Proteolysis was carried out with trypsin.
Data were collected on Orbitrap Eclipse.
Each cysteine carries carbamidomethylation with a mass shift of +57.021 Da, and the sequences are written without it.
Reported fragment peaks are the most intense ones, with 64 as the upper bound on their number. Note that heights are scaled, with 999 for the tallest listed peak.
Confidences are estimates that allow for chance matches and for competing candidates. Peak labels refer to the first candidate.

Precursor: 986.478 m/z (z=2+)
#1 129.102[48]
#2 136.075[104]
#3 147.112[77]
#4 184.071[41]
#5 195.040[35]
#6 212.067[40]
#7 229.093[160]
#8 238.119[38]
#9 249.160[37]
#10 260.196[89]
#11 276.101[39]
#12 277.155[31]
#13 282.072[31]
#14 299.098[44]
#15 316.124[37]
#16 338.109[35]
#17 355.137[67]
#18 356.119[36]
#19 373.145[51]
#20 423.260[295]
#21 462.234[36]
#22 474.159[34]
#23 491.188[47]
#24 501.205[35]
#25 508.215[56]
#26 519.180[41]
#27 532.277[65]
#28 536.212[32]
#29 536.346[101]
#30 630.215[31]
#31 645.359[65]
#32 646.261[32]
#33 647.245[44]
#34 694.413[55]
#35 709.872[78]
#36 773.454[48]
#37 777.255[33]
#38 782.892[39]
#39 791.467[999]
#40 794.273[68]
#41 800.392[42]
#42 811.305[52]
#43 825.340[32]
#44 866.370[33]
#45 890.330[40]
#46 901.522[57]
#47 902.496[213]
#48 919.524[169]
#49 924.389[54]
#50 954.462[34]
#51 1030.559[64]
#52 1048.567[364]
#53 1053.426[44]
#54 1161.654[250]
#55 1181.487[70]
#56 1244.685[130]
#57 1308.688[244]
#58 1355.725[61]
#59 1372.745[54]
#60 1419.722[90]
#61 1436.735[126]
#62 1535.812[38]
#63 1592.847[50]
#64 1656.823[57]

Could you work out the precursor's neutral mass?
That works out to 1970.941 Da: (m/z − 1.00728) × 2.

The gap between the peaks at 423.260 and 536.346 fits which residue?
Gap of 113.086 observed, consistent with residue mass 113.084 for leucine or isoleucine (L/I).

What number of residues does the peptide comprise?
It contains 17 residues.

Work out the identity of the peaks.
147.11 [y(1) +K], 260.20 [y(2) +L], 423.26 [y(3) +Y], 536.35 [y(4) +I], 694.41 [y(6) +GT], 791.47 [y(7) +P], 919.52 [y(8) +Q], 1048.57 [y(9) +E], 1161.65 [y(10) +I], 1308.69 [y(11) +M(ox)], 1436.74 [y(12) +Q], 1656.82 [y(14) +GY], 229.09 [b(2) +NN], 316.12 [b(3) +S], 373.15 [b(4) +G], 536.21 [b(5) +Y], 811.31 [b(7) +QM(ox)], 924.39 [b(8) +I], 1053.43 [b(9) +E], 1181.49 [b(10) +Q], 129.10 [y(1)-H2O], 773.45 [y(7)-H2O], 901.52 [y(8)-H2O], 902.50 [y(8)-NH3], 1030.56 [y(9)-H2O], 1244.69 [y(11)-CH4SO], 1372.75 [y(12)-CH4SO], 1419.72 [y(12)-NH3], 709.87 [y(12)-H2O^2+], 1535.81 [y(13)-CH4SO], 212.07 [b(2)-NH3], 299.10 [b(3)-NH3], 355.14 [b(4)-H2O], 356.12 [b(4)-NH3], 519.18 [b(5)-NH3], 646.26 [b(6)-H2O], 647.25 [b(6)-NH3], 794.27 [b(7)-NH3], 508.22 [a(5)], 249.16 [int IY-CO], 276.10 [int QM(ox)], 277.16 [int IY], 532.28 [int PGTIY], 645.36 [int PGTIYL], 136.08 [Y immonium]

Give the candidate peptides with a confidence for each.
NNSGYQM(ox)IEQPGTIYLK
Match probability: 0.99

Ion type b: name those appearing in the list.
b2, b3, b4, b5, b7, b8, b9 and b10.